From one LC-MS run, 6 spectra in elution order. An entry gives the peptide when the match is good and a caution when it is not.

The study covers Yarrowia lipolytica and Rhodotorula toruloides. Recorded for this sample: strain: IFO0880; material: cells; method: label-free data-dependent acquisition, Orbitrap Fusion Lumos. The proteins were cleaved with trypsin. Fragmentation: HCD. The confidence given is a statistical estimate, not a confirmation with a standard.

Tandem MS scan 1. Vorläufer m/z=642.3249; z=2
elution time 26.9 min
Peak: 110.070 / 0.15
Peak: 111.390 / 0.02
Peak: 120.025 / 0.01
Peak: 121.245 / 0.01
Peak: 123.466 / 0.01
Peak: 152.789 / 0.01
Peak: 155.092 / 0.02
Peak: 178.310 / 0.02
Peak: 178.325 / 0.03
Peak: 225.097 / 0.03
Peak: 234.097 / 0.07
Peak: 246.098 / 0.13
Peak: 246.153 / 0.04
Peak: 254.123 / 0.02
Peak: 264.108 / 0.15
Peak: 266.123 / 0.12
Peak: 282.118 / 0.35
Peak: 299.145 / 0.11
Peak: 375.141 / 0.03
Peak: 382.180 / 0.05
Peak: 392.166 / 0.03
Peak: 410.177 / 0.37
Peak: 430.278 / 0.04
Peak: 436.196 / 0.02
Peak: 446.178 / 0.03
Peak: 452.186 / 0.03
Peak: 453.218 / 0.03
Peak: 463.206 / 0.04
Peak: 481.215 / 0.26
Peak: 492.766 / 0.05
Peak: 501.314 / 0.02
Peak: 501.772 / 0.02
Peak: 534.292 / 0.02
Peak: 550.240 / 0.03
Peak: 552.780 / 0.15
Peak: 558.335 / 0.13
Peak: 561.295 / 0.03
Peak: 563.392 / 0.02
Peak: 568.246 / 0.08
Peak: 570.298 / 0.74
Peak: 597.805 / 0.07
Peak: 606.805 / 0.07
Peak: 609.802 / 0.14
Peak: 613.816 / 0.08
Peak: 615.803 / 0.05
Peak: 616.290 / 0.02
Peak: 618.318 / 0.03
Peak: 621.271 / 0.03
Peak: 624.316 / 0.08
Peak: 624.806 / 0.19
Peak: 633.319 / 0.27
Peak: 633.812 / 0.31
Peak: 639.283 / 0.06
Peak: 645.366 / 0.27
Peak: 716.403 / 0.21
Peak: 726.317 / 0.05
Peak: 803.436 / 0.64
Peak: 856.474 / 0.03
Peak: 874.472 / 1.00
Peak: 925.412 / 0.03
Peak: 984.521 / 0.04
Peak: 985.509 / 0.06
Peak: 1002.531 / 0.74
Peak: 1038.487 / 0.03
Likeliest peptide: GSHQASASGAALRA
P(correct): 0.99
Runners-up: -
Fragment assignments: [(110.070, "immonium H"), (225.097, "int. SH"), (246.153, "y2"), (254.123, "a3"), (264.108, "b3-H2O"), (266.123, "int. HQ"), (282.118, "b3"), (382.180, "a4"), (410.177, "b4"), (430.278, "y4"), (453.218, "a5"), (463.206, "b11++"), (481.215, "b5"), (492.766, "y11-H2O++"), (501.314, "y5"), (501.772, "y11++"), (550.240, "b6-H2O"), (558.335, "y6"), (561.295, "y12-H2O++"), (568.246, "b6"), (570.298, "y12++"), (597.805, "b13++"), (613.816, "y13++"), (621.271, "b7-H2O"), (633.319, "precursor-H2O++"), (633.812, "precursor-NH3++"), (639.283, "b7"), (645.366, "y7"), (716.403, "y8"), (726.317, "b8"), (803.436, "y9"), (874.472, "y10"), (925.412, "b11"), (984.521, "y11-H2O"), (985.509, "y11-NH3"), (1002.531, "y11"), (1038.487, "b12")]

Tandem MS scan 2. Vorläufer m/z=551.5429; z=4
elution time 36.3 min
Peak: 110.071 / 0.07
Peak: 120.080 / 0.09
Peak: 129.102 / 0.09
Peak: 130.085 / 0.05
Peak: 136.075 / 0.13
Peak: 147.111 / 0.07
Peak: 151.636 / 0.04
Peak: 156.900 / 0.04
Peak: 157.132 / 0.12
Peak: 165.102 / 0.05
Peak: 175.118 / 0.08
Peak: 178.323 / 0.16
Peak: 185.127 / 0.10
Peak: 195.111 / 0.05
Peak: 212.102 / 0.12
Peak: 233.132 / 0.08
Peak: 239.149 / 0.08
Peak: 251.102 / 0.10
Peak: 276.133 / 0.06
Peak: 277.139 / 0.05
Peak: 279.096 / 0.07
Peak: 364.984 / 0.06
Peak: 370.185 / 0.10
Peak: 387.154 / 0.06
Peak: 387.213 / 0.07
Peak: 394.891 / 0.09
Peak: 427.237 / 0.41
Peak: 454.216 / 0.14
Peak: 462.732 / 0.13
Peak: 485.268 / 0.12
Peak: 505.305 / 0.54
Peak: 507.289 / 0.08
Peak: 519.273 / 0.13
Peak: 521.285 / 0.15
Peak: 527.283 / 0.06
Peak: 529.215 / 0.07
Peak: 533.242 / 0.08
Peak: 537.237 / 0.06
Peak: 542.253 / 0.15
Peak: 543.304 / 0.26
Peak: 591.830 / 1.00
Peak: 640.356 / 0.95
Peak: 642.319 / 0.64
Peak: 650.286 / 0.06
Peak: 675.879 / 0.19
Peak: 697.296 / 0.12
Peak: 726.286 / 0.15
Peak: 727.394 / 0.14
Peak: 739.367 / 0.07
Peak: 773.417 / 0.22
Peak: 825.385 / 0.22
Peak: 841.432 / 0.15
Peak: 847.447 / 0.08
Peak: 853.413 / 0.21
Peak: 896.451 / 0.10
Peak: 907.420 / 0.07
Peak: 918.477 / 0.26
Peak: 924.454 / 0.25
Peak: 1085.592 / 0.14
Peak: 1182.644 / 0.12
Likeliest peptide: VRPSSDPNAPPPSKPPTMSLK
P(correct): 0.90
Runners-up: -
Fragment assignments: [(120.080, "b2-NH3++"), (129.102, "y1-H2O"), (130.085, "y1-NH3"), (147.111, "y1"), (195.111, "int. PP"), (212.102, "int. PN"), (239.149, "b2-NH3"), (370.185, "b7++"), (387.213, "y7++"), (394.891, "y11+++"), (427.237, "y12+++"), (454.216, "b9-NH3++"), (462.732, "b9++"), (507.289, "int. PPPSK"), (521.285, "y15+++"), (527.283, "b5"), (543.304, "y10++"), (591.830, "y11++"), (640.356, "y12++"), (642.319, "b6"), (675.879, "y13++"), (739.367, "b7"), (773.417, "y7"), (853.413, "b8"), (896.451, "a9"), (907.420, "b9-NH3"), (924.454, "b9"), (1085.592, "y10"), (1182.644, "y11")]

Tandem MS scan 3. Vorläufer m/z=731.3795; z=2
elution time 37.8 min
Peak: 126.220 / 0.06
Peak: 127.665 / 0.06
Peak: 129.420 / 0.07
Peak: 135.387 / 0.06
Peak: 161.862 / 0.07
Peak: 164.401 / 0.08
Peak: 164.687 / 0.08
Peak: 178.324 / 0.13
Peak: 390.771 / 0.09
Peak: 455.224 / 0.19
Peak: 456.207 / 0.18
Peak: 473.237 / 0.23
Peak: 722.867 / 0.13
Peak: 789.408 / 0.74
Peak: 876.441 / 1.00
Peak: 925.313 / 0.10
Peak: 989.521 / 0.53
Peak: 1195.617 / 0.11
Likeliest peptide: SASNLLSPSASTAQK
P(correct): 0.60
Runners-up: -
Fragment assignments: [(455.224, "b5-H2O"), (456.207, "b5-NH3"), (473.237, "b5"), (722.867, "precursor-NH3++"), (789.408, "y8"), (876.441, "y9"), (989.521, "y10")]

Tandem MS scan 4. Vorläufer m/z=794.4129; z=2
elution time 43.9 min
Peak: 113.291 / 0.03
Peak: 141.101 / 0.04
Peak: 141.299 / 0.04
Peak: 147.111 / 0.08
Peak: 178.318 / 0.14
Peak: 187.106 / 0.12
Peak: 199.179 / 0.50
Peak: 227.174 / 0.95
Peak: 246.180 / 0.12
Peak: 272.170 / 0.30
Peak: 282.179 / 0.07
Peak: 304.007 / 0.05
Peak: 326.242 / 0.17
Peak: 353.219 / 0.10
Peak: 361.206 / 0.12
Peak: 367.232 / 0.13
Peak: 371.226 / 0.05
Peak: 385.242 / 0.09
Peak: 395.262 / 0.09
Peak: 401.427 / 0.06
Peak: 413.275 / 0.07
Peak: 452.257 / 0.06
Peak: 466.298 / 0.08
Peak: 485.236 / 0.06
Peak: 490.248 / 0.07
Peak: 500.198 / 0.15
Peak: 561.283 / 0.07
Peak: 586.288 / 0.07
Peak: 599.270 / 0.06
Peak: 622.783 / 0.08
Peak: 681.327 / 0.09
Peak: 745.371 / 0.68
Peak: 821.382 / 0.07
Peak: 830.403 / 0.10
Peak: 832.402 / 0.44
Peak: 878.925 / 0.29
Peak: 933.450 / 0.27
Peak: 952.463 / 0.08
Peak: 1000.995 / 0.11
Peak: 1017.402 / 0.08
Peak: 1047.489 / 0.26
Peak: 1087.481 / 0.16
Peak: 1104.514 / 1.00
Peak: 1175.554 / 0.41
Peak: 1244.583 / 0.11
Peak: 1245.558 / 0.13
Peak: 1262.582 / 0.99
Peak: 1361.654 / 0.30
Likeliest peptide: LLVSAGNTSPSAEDVK
P(correct): 0.99
Runners-up: -
Fragment assignments: [(147.111, "y1"), (187.106, "int. VS"), (199.179, "a2"), (227.174, "b2"), (246.180, "y2"), (326.242, "b3"), (361.206, "y3"), (371.226, "int. LVSA"), (395.262, "b4-H2O"), (413.275, "b4"), (466.298, "b5-H2O"), (490.248, "y4"), (500.198, "int. PSAED"), (561.283, "y5"), (622.783, "y13-H2O++"), (681.327, "y14++"), (745.371, "y7"), (832.402, "y8"), (933.450, "y9"), (1047.489, "y10"), (1087.481, "y11-NH3"), (1104.514, "y11"), (1175.554, "y12"), (1244.583, "y13-H2O"), (1245.558, "y13-NH3"), (1262.582, "y13"), (1361.654, "y14")]

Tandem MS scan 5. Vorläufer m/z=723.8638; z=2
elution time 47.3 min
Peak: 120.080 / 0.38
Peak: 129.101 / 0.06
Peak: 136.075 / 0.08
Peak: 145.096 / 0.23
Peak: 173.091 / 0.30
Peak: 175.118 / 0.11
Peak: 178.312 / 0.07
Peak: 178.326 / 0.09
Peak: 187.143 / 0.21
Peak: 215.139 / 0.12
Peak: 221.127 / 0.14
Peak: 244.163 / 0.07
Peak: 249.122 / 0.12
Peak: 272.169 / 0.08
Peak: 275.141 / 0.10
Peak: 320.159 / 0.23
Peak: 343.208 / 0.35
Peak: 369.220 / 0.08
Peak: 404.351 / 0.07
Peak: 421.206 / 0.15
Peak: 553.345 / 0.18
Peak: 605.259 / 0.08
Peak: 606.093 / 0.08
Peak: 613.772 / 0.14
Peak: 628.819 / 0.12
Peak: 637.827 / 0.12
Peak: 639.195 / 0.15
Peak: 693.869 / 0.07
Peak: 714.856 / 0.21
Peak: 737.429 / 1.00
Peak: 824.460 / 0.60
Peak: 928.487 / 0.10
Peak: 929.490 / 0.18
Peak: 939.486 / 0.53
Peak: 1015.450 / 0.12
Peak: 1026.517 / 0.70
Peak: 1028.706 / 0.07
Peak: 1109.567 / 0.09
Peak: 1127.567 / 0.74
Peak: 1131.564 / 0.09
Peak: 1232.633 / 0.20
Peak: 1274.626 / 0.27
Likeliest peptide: TAFTSDSPSPLPAR
P(correct): 0.99
Runners-up: -
Fragment assignments: [(120.080, "immonium F"), (145.096, "a2"), (173.091, "b2"), (175.118, "y1"), (221.127, "int. FT-CO"), (249.122, "int. FT"), (320.159, "b3"), (343.208, "y3"), (369.220, "y7++"), (421.206, "b4"), (553.345, "y5"), (605.259, "b6-H2O"), (628.819, "y12-H2O++"), (637.827, "y12++"), (714.856, "precursor-H2O++"), (737.429, "y7"), (824.460, "y8"), (939.486, "y9"), (1026.517, "y10"), (1127.567, "y11"), (1274.626, "y12")]

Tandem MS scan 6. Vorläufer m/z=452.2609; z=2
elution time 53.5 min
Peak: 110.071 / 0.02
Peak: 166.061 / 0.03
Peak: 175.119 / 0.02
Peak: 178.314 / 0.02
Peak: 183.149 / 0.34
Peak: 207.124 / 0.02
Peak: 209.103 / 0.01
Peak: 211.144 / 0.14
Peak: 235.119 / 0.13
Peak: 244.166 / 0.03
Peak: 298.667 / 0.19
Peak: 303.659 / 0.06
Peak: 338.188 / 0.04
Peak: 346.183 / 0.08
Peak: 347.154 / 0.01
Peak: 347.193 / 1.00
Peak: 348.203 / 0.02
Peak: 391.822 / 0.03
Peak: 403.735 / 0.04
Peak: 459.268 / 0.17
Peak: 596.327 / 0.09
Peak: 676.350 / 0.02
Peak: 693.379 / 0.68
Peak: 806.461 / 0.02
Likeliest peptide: PLPHLGNR
P(correct): 0.80
Runners-up: PIPHLGNR (confidence 0.15)
Fragment assignments, taking the likeliest candidate: [(110.071, "immonium H"), (175.119, "y1"), (183.149, "a2"), (207.124, "int. PH-CO"), (211.144, "b2"), (235.119, "int. PH"), (298.667, "y5++"), (346.183, "y3"), (347.193, "y6++"), (348.203, "int. LPH"), (403.735, "y7++"), (459.268, "y4"), (596.327, "y5"), (676.350, "y6-NH3"), (693.379, "y6"), (806.461, "y7")]